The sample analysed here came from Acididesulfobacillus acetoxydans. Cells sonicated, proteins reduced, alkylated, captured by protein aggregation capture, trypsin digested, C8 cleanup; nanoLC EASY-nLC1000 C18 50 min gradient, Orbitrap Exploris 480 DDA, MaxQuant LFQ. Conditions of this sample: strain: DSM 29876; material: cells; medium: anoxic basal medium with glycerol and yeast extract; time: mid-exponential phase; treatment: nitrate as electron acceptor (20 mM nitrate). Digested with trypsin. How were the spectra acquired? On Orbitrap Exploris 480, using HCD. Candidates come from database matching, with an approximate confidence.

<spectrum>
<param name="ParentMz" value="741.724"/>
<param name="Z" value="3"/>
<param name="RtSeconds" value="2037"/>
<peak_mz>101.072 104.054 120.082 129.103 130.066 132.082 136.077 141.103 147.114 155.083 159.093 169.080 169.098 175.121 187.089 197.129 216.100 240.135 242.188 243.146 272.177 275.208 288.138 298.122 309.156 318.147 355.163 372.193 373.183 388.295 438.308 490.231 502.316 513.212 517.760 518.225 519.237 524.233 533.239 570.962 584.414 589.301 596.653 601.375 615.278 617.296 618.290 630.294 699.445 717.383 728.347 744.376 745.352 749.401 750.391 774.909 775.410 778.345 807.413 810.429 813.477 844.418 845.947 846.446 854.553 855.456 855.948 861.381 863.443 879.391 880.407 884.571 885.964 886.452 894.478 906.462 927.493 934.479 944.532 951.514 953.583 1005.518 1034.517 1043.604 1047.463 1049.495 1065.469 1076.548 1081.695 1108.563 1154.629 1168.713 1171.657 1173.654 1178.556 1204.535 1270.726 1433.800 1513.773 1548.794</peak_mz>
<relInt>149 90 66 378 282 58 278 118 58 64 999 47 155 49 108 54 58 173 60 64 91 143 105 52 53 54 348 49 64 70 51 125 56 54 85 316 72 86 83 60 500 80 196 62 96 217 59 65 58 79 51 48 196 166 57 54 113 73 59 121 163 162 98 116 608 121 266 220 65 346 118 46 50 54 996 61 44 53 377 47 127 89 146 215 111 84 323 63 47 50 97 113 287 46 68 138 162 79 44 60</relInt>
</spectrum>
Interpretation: SFVRDVAMQIAAANPQYVSR 90%
Molecular formula: C97H155N29O29S; Theoretical neutral mass: 2222.1266 Da; Explained intensity: 10%; Bond coverage: 9 of 19; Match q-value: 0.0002; From protein: Elongation factor Ts (tsf, A0A8S0WQD7); Location: 93-112; Residues the ladder does not order: S1-A7, P15-S19
Marked peaks:
y1 175.121
y6 749.401
y7 863.443
y8 934.479
y9 1005.518
y10 1076.548
b7 775.410
b8 906.462
b9 1034.517
b9++ 517.760
Q immonium 101.072
M immonium 104.054
F immonium 120.082
Y immonium 136.077
Apparently also in the isolation window: NKEQDYTWIPAADYVQVMNDPVLKK (4+), giving y1 147.114, b2 243.146, y2 275.208, b3 372.193, y3 388.295, y5 584.414, b5 615.278, y6 699.445, b6 778.345, b7 879.391, y8 944.532, y9 1043.604, b8 1065.469, y10 1171.657, b9 1178.556, y11 1270.726, y12 1433.800